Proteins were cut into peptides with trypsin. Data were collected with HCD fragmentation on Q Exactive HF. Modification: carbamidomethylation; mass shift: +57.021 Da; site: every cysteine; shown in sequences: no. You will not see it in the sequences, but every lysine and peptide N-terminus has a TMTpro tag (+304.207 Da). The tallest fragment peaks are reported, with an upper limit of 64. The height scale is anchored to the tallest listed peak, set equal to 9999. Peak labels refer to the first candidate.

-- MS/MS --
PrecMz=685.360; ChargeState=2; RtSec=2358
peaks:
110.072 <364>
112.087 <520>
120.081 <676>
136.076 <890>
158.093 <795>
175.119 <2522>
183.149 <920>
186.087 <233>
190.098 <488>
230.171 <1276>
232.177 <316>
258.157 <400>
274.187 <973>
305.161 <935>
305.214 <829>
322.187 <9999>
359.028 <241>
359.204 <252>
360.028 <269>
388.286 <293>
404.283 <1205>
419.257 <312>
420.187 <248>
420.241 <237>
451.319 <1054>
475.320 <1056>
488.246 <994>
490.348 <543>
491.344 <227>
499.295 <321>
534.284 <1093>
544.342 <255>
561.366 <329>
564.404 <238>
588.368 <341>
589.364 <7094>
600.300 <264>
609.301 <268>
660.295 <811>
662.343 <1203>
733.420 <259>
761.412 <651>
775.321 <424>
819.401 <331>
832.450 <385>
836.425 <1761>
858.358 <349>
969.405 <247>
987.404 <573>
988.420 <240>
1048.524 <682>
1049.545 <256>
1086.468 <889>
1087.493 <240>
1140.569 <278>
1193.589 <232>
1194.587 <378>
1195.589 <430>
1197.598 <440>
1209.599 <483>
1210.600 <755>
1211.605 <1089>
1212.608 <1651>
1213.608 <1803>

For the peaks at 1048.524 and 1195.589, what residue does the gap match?
Here the gap is 147.065, a match for phenylalanine (F) with its residue mass of 147.068.

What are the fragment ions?
175.119	y(1)
322.187	y(2)
609.301	y(5)
836.425	y(7)
419.257	b(1)
534.284	b(2)
662.343	b(3)
761.412	b(4)
832.450	b(5)
1048.524	b(7)
1195.589	b(8)
158.093	y(1)-NH3
305.161	y(2)-NH3
420.187	y(3)-NH3
819.401	y(7)-NH3
733.420	a(4)
112.087	immonium R-NH3
120.081	immonium F
305.214	intact tag

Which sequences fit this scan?
NDQVATDFR
Certainty: 0.90

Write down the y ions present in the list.
y1, y2, y5 and y7.